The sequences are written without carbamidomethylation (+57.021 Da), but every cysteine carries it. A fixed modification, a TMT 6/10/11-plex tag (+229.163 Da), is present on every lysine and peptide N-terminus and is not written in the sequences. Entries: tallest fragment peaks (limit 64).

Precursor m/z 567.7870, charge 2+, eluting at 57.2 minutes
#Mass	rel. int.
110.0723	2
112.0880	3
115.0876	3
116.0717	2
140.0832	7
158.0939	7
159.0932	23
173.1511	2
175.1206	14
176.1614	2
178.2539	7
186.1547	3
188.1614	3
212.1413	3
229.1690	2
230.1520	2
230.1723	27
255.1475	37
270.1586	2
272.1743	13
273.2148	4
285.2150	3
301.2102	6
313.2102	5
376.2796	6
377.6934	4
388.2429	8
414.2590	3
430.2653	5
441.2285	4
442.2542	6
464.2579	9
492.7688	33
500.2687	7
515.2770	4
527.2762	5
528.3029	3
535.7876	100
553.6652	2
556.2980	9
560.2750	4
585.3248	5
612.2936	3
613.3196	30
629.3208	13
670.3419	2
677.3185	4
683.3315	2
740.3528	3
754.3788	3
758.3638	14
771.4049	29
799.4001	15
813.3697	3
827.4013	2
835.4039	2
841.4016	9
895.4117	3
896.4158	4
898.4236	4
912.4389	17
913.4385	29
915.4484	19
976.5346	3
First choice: M[+15.9949]ENGWPR 0.99
Molecular formula: C46[13C]4H76N13[15N]O14S; Calculated monoisotopic mass: 1133.5491 Da; Precursor mass error: +9.1 ppm; Share of listed intensity explained: 54%; Backbone bonds with an ion: 6 of 6; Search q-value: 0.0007; Protein match: Uncharacterized protein (Dhaf_2923, B8FYM3); Protein positions: 204-210; Order not shown by the fragments: none
Assignments: 112.0880 = imm(R-NH3), 158.0939 = y1-NH3, 159.0932 = imm(W), 175.1206 = y1, 230.1723 = whole tag, 255.1475 = y2-NH3, 272.1743 = y2, 441.2285 = y3-NH3, 442.2542 = b2-CH4SO, 515.2770 = y4, 535.7876 = prec-CH4SO^2+, 556.2980 = b3-CH4SO, 612.2936 = y5-NH3, 613.3196 = b4-CH4SO, 629.3208 = y5, 677.3185 = b4, 740.3528 = y6-H2O, 758.3638 = y6, 799.4001 = b5-CH4SO

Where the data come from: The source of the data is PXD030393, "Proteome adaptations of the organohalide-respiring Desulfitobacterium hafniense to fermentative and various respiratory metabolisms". Sample organism: Desulfitobacterium hafniense DCB-2. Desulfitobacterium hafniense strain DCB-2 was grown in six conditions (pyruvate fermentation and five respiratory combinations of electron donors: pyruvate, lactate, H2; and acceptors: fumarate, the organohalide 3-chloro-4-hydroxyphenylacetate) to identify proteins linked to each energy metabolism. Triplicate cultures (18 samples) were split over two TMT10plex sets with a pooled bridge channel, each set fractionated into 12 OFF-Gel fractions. Sample conditions: strain: DCB-2; material: cells; extract: OFF-Gel peptide fraction; fraction: 07. Enzyme used for proteolysis: trypsin. Acquired on Orbitrap Fusion Lumos with HCD.